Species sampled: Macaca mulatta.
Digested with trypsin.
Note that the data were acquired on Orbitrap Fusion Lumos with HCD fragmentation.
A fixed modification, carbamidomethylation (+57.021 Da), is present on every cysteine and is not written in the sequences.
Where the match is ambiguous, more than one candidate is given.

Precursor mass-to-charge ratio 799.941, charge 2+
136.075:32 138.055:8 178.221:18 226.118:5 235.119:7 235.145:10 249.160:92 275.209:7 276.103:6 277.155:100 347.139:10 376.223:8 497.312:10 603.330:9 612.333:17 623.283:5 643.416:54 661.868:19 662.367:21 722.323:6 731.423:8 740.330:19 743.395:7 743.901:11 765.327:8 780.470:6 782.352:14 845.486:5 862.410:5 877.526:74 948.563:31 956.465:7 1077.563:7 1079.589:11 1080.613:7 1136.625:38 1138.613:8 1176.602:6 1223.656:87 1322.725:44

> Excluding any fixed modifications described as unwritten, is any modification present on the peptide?
No.

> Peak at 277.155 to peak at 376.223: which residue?
The residue matching the gap of 99.068 is valine (V), residue mass 99.068.

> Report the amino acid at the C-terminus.
Lysine, K.

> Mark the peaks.
immonium Y: 136.075
PH internal: 235.119
a(2)+: 249.160
y(2)+: 275.209
SGM internal: 276.103
b(2)+: 277.155
SGMA internal: 347.139
b(3)+: 376.223
PSLAK internal: 497.312
y(12)-H2O++: 603.330
y(12)++: 612.333
y(6)+: 643.416
y(13)++: 661.868
y(13)++ isotope: 662.367
y(14)++: 743.395
y(14)++ isotope: 743.901
y(7)+: 780.470
y(8)+: 877.526
y(9)+: 948.563
b(9)+: 956.465
y(11)+: 1136.625
y(12)+: 1223.656
y(13)+: 1322.725

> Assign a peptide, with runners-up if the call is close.
IYVSGMAPHPSLAKK
ID confidence: very high, 99%